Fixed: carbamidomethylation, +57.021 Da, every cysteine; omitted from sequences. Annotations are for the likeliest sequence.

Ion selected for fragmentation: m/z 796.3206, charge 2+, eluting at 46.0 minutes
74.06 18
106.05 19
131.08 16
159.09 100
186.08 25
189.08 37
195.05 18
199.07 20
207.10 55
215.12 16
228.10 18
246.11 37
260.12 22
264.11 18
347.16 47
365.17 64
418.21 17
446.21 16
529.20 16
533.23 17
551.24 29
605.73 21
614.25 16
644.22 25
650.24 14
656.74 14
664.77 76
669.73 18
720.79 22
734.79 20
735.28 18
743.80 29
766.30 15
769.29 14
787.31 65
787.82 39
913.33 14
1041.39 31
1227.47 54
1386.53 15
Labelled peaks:
m/z 106.05: y1
m/z 207.10: y2
m/z 365.17: y4
m/z 551.24: y5
m/z 529.20: b4
m/z 644.22: b5
m/z 913.33: b8
m/z 1041.39: b9
m/z 1227.47: b10
m/z 614.25: b10++
m/z 664.77: b11++
m/z 743.80: b13++
m/z 189.08: y2-H2O
m/z 246.11: y3-H2O
m/z 347.16: y4-H2O
m/z 533.23: y5-H2O
m/z 605.73: b10-NH3++
m/z 734.79: b13-H2O++
m/z 735.28: b13-NH3++
m/z 787.31: precursor-H2O++
m/z 260.12: internal-TGT
m/z 446.21: internal-WTGT
m/z 159.09: imm. W
Shortlist:
1. DEFHDPDGQWTGTS: 0.99
Mods: none
Molecular formula: C68H90N18O27
Calculated mass: 1590.6223 Da
Error: +2.7 ppm
Intensity explained: 72%
Bond coverage: 8 of 13
Organism: Haloferax mediterranei
Observed mass: 1590.627 Da
Peptide ends: one end was not made by the enzyme

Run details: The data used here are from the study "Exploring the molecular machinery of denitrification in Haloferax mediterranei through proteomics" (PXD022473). The material is from Haloferax mediterranei ATCC 33500. Sample conditions: strain: R-4 (ATCC 33500); material: membrane fraction (detergent micelles); genotype: wild type; treatment: anaerobic with 50 mM nitrate (denitrifying); time: 6 days anaerobic incubation; medium: 20% salt water with 0.5% yeast extract; extract: Triton X-100 solubilised membrane proteins; method: reversed-phase peptide LC, positive ESI QTOF, Auto MS/MS. Proteins were digested with trypsin. Tandem mass spectra were obtained by CID.